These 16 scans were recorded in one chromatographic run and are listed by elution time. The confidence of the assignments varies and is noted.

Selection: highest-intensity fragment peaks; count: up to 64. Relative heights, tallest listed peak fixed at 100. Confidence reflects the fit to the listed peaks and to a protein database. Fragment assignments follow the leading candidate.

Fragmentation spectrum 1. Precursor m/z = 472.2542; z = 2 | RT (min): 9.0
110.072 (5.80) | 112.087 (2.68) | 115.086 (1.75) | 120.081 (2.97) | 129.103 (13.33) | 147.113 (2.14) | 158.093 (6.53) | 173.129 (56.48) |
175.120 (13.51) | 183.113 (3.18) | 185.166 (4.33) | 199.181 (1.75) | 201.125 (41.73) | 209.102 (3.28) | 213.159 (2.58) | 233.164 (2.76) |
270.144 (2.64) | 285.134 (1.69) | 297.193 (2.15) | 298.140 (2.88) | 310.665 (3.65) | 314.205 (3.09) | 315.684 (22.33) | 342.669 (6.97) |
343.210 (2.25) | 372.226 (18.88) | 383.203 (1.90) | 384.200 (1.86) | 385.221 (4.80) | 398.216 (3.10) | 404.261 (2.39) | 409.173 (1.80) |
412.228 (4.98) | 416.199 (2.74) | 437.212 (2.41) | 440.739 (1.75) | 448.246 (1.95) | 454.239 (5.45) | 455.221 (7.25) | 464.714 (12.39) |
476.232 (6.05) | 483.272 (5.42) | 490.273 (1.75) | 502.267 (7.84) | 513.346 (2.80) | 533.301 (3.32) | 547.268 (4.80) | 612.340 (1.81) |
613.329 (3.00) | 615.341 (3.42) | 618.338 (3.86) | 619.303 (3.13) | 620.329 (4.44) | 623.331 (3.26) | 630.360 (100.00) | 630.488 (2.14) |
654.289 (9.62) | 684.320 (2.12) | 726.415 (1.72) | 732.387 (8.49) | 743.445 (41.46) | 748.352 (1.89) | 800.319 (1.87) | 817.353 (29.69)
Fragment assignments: none made
Potential peptides: not identified

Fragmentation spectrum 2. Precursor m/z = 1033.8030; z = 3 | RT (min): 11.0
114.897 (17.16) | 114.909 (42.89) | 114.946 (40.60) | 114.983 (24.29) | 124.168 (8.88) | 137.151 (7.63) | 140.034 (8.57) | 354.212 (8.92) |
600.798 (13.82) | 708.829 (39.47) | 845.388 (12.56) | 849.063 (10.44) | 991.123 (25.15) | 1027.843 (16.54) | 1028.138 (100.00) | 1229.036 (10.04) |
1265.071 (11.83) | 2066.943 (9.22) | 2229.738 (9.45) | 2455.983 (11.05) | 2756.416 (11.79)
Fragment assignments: 600.798 y11++; 708.829 y13++ +SE; 845.388 y16++ +ASD; 1229.036 y23-NH3++; 1028.138 precursor-NH3+++
Potential peptides:
1. ESGPALAPEERSGEASDSEGRNEEASNPAR - 60%

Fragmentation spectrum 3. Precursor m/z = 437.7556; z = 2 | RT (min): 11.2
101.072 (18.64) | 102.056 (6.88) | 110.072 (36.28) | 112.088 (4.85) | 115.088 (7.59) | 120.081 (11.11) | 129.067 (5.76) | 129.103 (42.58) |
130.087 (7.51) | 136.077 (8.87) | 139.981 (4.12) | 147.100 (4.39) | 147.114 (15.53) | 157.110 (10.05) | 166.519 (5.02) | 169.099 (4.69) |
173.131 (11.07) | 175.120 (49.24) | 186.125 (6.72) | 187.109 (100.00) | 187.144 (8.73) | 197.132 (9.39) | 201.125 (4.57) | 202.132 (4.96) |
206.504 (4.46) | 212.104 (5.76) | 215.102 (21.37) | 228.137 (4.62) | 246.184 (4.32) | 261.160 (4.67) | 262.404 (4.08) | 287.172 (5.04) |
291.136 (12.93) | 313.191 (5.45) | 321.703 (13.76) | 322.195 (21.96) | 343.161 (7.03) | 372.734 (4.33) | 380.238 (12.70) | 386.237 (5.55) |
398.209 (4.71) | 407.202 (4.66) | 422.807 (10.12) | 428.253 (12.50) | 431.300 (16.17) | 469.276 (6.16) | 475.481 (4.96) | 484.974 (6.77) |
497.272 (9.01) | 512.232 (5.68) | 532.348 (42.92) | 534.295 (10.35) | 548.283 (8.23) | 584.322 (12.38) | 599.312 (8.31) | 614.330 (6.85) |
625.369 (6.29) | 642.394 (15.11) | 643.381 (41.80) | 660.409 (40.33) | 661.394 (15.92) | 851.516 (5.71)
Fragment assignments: none made
Potential peptides: no reliable match

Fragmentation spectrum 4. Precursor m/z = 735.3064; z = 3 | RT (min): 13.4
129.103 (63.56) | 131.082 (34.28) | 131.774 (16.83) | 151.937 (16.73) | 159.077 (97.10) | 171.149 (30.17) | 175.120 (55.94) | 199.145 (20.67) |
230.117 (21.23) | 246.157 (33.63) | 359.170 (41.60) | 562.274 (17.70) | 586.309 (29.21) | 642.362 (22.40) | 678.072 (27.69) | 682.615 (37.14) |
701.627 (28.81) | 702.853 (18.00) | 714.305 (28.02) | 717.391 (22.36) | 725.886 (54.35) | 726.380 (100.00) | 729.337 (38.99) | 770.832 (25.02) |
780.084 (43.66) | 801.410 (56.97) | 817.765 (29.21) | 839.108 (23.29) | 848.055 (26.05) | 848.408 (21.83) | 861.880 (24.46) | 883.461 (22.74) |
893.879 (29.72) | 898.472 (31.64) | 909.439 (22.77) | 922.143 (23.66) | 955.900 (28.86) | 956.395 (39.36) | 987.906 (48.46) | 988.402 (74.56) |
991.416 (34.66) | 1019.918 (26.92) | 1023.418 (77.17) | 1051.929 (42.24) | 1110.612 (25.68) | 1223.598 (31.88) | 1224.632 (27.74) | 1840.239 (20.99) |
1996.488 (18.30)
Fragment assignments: none made
Potential peptides: no confident match

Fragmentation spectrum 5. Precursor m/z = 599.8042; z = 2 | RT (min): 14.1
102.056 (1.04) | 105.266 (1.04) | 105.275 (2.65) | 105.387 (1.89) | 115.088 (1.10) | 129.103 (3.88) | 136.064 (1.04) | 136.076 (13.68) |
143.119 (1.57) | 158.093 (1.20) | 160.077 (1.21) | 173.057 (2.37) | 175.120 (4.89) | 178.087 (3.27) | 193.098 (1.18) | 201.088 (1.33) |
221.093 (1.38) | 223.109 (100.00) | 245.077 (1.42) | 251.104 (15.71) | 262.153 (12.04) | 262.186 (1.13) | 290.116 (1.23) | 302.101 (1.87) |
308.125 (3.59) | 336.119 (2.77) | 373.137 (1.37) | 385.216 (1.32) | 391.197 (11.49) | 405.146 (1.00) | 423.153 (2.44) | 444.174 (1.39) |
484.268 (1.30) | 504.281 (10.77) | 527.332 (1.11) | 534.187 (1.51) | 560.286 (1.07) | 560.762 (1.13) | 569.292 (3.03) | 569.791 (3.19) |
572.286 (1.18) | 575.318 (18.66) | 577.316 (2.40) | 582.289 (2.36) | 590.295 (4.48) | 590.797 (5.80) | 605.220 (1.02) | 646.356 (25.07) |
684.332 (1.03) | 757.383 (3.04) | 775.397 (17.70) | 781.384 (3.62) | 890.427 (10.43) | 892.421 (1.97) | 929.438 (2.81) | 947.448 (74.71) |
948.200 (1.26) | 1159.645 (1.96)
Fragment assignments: none made
Potential peptides: no peptide assigned
Some peaks fit a peptide that may have been co-isolated: SYGDEAALESR (2+), giving 175.120 y1+; 251.104 b2+; 262.153 y2+; 308.125 b3+; 391.197 y3+; 423.153 b4+; 504.281 y4+; 575.318 y5+; 646.356 y6+; 775.397 y7+; 890.427 y8+; 947.448 y9+

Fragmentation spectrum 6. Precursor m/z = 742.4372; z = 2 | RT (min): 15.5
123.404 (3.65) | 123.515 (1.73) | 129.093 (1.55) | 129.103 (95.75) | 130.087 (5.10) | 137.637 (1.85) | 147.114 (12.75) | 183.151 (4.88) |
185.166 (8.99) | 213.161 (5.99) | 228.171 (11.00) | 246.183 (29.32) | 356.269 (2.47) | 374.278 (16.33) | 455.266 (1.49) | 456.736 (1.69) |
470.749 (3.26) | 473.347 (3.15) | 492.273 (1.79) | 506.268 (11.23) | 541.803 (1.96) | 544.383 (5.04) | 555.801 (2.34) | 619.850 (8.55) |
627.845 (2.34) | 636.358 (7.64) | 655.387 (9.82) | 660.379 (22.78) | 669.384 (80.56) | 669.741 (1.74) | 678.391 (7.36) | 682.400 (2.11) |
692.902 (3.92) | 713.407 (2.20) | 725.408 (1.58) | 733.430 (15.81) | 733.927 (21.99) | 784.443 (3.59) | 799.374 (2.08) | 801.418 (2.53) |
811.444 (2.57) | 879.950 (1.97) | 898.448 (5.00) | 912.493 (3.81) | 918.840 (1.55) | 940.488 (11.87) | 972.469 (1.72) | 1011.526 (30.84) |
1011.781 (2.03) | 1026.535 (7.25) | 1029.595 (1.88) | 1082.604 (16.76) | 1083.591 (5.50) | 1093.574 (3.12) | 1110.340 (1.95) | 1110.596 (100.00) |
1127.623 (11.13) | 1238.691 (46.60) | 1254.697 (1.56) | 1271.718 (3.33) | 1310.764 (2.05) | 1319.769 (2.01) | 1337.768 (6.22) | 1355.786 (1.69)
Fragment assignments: none made
Potential peptides: unknown

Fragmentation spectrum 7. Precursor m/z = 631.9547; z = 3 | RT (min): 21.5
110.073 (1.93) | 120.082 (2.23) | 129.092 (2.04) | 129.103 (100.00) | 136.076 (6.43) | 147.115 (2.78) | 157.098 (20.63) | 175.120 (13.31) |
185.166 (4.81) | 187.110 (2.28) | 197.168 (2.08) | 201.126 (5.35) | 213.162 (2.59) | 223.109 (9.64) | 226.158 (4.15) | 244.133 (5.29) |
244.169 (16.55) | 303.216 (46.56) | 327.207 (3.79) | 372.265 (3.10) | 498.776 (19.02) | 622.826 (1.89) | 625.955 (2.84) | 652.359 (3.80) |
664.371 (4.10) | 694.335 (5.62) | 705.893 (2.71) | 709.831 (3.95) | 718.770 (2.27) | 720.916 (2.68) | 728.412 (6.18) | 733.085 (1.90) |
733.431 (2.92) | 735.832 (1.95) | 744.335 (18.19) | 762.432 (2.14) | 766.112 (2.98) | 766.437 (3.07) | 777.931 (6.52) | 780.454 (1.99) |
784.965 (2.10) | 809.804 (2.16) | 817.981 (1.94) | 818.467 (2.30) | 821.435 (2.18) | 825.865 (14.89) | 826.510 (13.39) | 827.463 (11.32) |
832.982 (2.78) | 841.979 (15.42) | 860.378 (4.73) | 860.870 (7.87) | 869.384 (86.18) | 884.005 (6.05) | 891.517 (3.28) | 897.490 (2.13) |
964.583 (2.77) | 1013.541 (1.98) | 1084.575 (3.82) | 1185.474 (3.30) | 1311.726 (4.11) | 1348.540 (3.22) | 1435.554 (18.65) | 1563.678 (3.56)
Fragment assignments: none made
Potential peptides: no reliable match

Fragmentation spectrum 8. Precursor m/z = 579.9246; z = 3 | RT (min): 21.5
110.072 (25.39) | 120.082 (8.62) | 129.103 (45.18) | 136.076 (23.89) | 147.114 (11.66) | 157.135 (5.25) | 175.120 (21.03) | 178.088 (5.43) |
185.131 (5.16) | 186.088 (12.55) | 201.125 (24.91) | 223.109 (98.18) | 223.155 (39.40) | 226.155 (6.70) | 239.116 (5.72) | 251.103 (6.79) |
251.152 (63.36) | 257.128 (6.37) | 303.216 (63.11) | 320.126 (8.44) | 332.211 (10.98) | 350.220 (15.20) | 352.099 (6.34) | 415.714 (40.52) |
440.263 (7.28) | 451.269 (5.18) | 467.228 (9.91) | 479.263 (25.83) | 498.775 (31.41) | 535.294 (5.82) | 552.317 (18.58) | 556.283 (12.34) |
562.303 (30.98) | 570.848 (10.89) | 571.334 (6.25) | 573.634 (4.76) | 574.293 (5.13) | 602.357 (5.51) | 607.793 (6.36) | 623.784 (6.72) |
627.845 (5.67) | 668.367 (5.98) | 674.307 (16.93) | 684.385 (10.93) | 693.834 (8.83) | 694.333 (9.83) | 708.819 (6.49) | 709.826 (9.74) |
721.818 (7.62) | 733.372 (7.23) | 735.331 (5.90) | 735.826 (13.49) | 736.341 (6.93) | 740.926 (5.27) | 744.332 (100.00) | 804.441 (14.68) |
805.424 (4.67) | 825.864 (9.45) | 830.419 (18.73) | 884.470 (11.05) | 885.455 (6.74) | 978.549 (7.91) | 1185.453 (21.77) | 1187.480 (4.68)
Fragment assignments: none made
Potential peptides: no peptide assigned

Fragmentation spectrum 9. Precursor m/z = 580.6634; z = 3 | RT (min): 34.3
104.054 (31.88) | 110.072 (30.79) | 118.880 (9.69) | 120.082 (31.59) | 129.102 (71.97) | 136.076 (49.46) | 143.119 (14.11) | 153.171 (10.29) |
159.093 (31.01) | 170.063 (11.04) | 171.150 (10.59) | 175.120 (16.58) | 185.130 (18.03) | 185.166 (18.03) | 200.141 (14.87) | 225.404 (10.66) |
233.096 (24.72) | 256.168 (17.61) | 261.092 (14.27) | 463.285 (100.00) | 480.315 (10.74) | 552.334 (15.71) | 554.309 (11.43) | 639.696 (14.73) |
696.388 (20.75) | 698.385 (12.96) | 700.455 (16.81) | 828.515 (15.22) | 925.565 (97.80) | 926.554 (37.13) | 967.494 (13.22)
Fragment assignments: 175.120 y1+ +R; 700.455 y6+; 828.515 y7+ +Q; 925.565 y8+ +P; 463.285 y8++; 261.092 b2+ +ME; 200.141 y3-NH3++; 233.096 a2+; 185.130 AL internal; 256.168 ALA internal; 104.054 M immonium; 159.093 W immonium
Potential peptides:
1. MEWALAIPQGINLKR - 90%
Share of listed intensity explained: 50%
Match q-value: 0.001
Protein: Uncharacterized protein (DEACI_0538, A0A8S0XAS5)
Location: 1-15

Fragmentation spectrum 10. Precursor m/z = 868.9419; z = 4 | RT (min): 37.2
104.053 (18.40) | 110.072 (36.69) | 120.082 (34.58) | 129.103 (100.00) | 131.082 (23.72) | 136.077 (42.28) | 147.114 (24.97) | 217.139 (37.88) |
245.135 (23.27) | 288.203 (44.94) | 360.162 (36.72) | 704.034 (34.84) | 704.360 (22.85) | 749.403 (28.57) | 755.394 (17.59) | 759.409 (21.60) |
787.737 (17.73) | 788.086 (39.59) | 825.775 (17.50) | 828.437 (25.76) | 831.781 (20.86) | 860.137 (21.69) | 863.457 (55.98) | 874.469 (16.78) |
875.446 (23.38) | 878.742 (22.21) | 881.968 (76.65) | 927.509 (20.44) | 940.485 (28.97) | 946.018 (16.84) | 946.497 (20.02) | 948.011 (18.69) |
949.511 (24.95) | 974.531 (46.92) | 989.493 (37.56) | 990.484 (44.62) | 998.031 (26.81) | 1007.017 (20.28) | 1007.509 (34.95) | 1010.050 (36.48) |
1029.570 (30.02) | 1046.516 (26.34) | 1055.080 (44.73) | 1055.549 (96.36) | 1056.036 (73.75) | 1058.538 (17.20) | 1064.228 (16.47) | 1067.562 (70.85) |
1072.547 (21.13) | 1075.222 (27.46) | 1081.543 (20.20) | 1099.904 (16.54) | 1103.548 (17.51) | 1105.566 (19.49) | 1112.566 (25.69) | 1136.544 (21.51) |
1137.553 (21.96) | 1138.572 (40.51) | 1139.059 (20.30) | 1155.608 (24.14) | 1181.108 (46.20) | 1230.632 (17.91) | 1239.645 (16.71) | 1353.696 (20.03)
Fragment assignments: none made
Potential peptides: no peptide assigned

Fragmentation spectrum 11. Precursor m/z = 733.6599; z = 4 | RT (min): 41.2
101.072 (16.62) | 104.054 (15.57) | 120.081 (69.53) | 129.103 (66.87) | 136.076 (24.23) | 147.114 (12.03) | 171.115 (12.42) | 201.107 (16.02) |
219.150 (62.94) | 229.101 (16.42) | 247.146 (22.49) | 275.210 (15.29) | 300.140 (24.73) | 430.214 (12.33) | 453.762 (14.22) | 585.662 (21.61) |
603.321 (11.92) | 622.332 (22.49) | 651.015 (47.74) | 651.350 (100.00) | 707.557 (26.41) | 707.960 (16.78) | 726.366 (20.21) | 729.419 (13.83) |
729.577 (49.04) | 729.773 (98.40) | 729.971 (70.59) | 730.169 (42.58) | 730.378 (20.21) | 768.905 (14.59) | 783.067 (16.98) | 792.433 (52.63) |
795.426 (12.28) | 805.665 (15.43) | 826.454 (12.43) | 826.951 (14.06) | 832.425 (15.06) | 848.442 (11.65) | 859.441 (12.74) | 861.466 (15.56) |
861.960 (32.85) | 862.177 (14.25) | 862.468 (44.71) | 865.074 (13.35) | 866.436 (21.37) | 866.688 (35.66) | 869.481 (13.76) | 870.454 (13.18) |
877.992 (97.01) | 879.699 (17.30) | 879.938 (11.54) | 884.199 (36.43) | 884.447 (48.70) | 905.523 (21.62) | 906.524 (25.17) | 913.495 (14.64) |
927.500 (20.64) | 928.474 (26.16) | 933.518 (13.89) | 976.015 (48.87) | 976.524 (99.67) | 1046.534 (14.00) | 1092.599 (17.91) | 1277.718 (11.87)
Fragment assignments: none made
Potential peptides: unidentified

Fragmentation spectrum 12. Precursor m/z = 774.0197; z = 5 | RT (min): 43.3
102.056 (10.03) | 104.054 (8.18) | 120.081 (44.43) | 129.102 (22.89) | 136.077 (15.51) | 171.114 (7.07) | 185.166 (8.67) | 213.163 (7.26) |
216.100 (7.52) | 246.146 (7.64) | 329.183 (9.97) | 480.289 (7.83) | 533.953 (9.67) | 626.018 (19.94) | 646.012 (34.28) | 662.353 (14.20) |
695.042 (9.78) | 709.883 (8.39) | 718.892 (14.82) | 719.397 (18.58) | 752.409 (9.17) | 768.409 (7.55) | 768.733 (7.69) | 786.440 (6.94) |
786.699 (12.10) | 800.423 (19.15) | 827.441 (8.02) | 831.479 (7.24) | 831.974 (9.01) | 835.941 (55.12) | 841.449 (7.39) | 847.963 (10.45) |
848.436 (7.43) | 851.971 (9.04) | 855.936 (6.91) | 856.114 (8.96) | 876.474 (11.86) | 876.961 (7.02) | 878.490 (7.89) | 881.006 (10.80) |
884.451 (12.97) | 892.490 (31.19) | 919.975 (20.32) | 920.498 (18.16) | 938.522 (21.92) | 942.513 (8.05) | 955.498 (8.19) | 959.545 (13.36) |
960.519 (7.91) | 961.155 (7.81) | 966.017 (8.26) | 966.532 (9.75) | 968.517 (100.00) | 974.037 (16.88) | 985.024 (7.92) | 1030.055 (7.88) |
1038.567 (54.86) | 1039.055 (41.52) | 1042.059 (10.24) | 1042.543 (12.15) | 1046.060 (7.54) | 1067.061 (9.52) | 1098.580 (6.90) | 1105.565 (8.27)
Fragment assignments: none made
Potential peptides: no peptide assigned

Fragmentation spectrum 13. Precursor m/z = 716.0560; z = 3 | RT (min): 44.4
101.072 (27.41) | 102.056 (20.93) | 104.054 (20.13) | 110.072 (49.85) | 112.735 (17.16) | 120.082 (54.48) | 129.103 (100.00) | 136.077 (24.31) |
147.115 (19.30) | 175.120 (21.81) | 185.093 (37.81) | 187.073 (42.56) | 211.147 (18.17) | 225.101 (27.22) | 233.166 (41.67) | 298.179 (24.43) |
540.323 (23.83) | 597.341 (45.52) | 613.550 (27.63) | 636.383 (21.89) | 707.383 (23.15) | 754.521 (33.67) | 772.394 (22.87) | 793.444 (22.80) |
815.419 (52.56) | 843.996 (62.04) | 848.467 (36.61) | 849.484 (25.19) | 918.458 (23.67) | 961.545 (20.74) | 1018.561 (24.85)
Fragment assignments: none made
Potential peptides: unidentified

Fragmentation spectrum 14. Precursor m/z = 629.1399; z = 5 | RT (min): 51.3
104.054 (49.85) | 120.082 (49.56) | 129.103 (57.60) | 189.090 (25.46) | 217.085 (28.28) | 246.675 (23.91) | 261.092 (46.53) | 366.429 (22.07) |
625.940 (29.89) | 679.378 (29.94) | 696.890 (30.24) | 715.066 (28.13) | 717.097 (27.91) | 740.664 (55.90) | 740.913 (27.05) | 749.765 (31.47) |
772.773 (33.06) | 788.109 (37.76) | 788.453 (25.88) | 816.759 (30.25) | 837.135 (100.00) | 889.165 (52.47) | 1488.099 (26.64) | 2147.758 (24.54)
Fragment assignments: none made
Potential peptides: unidentified

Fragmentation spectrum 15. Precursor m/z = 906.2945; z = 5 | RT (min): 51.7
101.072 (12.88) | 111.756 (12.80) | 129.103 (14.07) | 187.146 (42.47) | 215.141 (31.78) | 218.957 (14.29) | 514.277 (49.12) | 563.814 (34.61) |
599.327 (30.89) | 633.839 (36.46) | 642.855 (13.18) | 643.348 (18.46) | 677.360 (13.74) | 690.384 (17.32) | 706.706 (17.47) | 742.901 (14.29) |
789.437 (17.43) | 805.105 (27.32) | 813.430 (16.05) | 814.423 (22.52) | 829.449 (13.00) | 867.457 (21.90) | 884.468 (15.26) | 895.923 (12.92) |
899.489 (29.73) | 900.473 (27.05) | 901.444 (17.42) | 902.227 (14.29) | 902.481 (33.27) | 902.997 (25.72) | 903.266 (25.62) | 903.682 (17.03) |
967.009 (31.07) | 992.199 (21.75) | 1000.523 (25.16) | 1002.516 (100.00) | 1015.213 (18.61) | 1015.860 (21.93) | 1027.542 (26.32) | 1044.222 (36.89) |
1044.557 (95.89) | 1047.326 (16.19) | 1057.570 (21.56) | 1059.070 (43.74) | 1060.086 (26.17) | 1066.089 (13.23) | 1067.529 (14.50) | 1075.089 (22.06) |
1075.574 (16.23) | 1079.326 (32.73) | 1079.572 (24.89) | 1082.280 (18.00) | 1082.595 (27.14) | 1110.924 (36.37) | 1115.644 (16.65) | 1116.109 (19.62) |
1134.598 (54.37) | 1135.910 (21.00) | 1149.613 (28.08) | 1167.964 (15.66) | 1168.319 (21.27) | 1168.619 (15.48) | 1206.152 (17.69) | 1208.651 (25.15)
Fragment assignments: none made
Potential peptides: no confident match

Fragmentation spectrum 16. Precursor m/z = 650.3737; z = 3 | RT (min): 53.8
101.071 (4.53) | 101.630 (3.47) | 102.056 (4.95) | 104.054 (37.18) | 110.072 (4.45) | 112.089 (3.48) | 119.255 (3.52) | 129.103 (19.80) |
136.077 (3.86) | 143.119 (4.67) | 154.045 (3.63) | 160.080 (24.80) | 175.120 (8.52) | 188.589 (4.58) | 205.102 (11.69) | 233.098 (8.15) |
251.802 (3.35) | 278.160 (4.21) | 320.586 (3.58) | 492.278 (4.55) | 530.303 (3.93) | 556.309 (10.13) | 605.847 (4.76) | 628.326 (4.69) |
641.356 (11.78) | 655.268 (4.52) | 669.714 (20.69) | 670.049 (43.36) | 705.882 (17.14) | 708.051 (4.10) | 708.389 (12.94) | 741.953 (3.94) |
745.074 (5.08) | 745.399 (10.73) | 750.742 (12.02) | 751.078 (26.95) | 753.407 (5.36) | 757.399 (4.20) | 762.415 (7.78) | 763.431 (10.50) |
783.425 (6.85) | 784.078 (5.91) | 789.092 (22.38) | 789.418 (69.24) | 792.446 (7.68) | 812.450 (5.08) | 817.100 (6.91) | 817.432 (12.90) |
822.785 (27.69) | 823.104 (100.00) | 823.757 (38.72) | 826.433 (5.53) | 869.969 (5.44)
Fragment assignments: none made
Potential peptides: no confident match

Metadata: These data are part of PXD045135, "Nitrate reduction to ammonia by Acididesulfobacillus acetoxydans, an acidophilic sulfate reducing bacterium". In terms of species, the sample is from Acididesulfobacillus acetoxydans. Experimental condition: strain: DSM 29876; material: cells; medium: anoxic basal medium with glycerol and yeast extract; time: mid-exponential phase; treatment: sulfate as electron acceptor (20 mM sulfate). The digest was prepared with trypsin. Tandem mass spectra were obtained on Orbitrap Exploris 480 by means of HCD fragmentation.